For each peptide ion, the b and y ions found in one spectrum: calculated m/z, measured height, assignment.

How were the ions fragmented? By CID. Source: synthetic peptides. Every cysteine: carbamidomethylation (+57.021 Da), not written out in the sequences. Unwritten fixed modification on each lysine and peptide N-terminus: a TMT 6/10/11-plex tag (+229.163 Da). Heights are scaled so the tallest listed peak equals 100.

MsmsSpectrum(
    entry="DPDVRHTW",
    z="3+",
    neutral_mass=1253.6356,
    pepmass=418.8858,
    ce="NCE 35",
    mzs=[349.690,557.277,455.730,345.197,525.780,475.256,306.145,205.097,407.204],
    intensities=[100.0,51.0,40.0,21.0,6.0,5.0,4.0,3.0,2.0],
    ann=["y5++","b3","y7++","b1","b7++","b6++","y2","y1","y6++"]
)

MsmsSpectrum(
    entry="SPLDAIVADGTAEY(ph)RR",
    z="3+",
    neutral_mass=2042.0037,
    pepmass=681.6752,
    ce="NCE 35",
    mzs=[466.703,1111.620,713.403,826.487,642.366,701.330,925.556,574.250,774.329,932.399,863.912,609.269,703.292,287.629,414.255,559.735,934.953,665.811,524.216,815.385,387.668,996.593,317.202,875.377,1047.426,1118.463,438.192,527.339,352.150,758.843,1217.531,1469.769,331.220,1168.641],
    intensities=[100.0,41.0,34.0,34.0,31.0,16.0,15.0,13.0,13.0,13.0,12.0,11.0,11.0,10.0,10.0,10.0,10.0,8.0,7.0,7.0,6.0,6.0,5.0,5.0,5.0,5.0,4.0,4.0,2.0,2.0,2.0,2.0,1.0,1.0],
    ann=["y7++","b9","b5","b6","b4","y12++","b7","y3","y5","y7","y15++","y10++","y4","y3++","b2","y9++","b15++","y11++","y8++","y14++","y5++","b8","b1","y6","y8","y9","y6++","b3","y4++","y13++","y10","b13","y2","b10"]
)

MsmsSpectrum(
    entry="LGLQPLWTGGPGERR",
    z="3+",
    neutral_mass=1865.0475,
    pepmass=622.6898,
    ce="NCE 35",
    mzs=[641.418,846.475,851.555,762.408,613.325,1535.842,230.635,513.360,829.427,508.257,400.276,343.254,415.217,331.220,1037.635,728.380,671.358,1015.507,614.337,364.694,307.672,336.183,677.355,1252.725,738.471,1138.682,733.897,1195.704,175.119,460.263,564.799,1225.644,517.284],
    intensities=[100.0,66.0,63.9,48.5,29.9,21.7,20.6,20.6,16.5,15.5,14.4,13.4,13.4,12.4,11.3,10.3,9.3,9.3,8.2,7.2,6.2,6.2,5.2,5.2,4.1,4.1,3.1,3.1,2.1,2.1,2.1,2.1,1.0],
    ann=["b4","b14++","b6","y14++","y11++","b13","y3++","b3","y8","y9++","b2","b1","y8++","y2","b7","y7","y6","y9","y5","y7++","y5++","y6++","y12++","b10","b5","b8","y13++","b9","y1","y3","y10++","y11","y4"]
)